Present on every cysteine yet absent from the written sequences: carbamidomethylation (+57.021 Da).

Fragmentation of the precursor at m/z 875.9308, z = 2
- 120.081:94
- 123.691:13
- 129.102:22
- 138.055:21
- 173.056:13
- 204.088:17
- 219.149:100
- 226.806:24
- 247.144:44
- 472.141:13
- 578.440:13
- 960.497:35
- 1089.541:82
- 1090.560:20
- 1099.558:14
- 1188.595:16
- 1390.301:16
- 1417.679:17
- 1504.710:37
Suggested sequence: FVSDNVEDQTEQVLK
Confidence: 0.90
Also possible: none
Modified residues: none
Error: +2.8 ppm
Share of listed intensity explained: 71%
Bond coverage: 4 of 14
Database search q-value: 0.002
Measured neutral mass: 1749.847 Da
Order taken from the database: F1-V2, D4-V6, D8-K15
Fragment assignments:
960.50 y_8
1089.54 y_9
1417.68 y_12
1504.71 y_13
247.14 b_2
129.10 y_1-18
219.15 a_2
120.08 imm. F

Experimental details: The sample under study is from Olea europaea subsp. europaea. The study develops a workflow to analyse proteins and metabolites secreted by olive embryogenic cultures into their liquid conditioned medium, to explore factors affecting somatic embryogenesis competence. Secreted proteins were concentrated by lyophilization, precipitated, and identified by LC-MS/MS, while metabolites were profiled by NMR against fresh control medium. Sample details: strain: cultivar Galega vulgar, embryogenic line; material: conditioned culture medium (secretome). Proteolysis: trypsin. MS used: Orbitrap Exploris 240.